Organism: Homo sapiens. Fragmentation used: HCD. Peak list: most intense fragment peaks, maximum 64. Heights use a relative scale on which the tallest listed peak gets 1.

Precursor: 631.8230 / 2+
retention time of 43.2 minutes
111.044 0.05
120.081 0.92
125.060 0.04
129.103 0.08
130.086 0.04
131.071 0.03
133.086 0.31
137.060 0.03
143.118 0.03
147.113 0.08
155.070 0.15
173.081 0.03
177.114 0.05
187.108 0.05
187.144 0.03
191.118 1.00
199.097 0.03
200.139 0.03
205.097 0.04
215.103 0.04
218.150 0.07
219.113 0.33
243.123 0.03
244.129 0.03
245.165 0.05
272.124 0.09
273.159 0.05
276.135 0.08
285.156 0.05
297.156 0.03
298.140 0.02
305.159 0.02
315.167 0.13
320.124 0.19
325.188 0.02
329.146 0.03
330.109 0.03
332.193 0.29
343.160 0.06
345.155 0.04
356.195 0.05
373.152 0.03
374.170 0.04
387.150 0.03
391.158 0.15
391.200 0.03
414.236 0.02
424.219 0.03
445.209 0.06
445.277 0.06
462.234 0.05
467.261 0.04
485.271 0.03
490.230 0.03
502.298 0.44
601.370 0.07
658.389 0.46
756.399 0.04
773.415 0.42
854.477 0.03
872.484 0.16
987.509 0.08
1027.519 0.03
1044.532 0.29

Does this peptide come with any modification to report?
Modifications to report: none.

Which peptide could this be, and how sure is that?
AFGDVDGVGINAK
Confidence: 0.99

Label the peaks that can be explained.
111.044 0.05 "unknown"
120.081 0.92 "Imm-F"
125.060 0.04 "unknown"
129.103 0.08 "y1-H2O"
130.086 0.04 "y1-NH3"
131.071 0.03 "unknown"
133.086 0.31 "unknown"
137.060 0.03 "unknown"
143.118 0.03 "unknown"
147.113 0.08 "y1"
155.070 0.15 "unknown"
173.081 0.03 "unknown"
177.114 0.05 "unknown"
187.108 0.05 "DV-CO internal"
187.144 0.03 "unknown"
191.118 1.00 "a2"
199.097 0.03 "unknown"
200.139 0.03 "y2-H2O"
205.097 0.04 "FG internal"
215.103 0.04 "DV internal"
218.150 0.07 "y2"
219.113 0.33 "b2"
243.123 0.03 "unknown"
244.129 0.03 "unknown"
245.165 0.05 "unknown"
272.124 0.09 "GDV internal"
273.159 0.05 "unknown"
276.135 0.08 "b3"
285.156 0.05 "GIN internal"
297.156 0.03 "unknown"
298.140 0.02 "unknown"
305.159 0.02 "unknown"
315.167 0.13 "y3-NH3"
320.124 0.19 "FGD internal"
325.188 0.02 "unknown"
329.146 0.03 "DGVG internal"
330.109 0.03 "unknown"
332.193 0.29 "y3"
343.160 0.06 "unknown"
345.155 0.04 "unknown"
356.195 0.05 "GINA internal"
373.152 0.03 "b4-H2O"
374.170 0.04 "unknown"
387.150 0.03 "GDVD internal"
391.158 0.15 "b4"
391.200 0.03 "unknown"
414.236 0.02 "unknown"
424.219 0.03 "unknown"
445.209 0.06 "unknown"
445.277 0.06 "y4"
462.234 0.05 "a5"
467.261 0.04 "unknown"
485.271 0.03 "y5-NH3"
490.230 0.03 "b5"
502.298 0.44 "y5"
601.370 0.07 "y6"
658.389 0.46 "y7"
756.399 0.04 "unknown"
773.415 0.42 "y8"
854.477 0.03 "y9-H2O"
872.484 0.16 "y9"
987.509 0.08 "y10"
1027.519 0.03 "unknown"
1044.532 0.29 "y11"

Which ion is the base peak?
The m/z 191.118 peak is a2, meaning the first 2 residues (AF), charge 1+, minus CO.

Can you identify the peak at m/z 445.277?
For m/z 445.277, the assignment is y4: the last 4 residues (INAK), charge 1+.

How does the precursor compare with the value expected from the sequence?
+0.9 ppm, based on a calculated m/z of 631.8224.

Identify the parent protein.
NHL repeat-containing protein 2 (NHLRC2, Q8NBF2), residues 461 to 473.